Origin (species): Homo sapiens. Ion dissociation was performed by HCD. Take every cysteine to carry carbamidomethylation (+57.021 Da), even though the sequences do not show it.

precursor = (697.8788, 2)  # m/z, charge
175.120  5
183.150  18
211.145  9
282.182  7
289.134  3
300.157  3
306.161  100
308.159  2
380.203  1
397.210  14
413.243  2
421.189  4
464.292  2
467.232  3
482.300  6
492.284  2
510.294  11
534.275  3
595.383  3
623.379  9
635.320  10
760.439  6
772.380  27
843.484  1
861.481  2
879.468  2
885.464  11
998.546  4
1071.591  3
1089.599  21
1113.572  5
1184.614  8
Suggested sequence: PIADLIHTIDMR - 0.99
Theoretical neutral mass: 1393.7388 Da
Intensity explained: 97%
From protein: Dual specificity protein phosphatase 21 (DUSP21, Q9H596)
Measured neutral mass: 1393.743 Da
Peak labels: 175.120 (y1); 183.150 (a2); 211.145 (b2); 282.182 (b3); 289.134 (y2-NH3); 300.157 (internal IAD); 306.161 (y2); 397.210 (b4); 413.243 (internal IADL); 421.189 (y3); 482.300 (a5); 492.284 (b5-H2O); 510.294 (b5); 534.275 (y4); 595.383 (a6); 623.379 (b6); 635.320 (y5); 760.439 (b7); 772.380 (y6); 843.484 (b8-H2O); 861.481 (b8); 885.464 (y7); 998.546 (y8); 1071.591 (b10-H2O); 1089.599 (b10); 1113.572 (y9); 1184.614 (y10)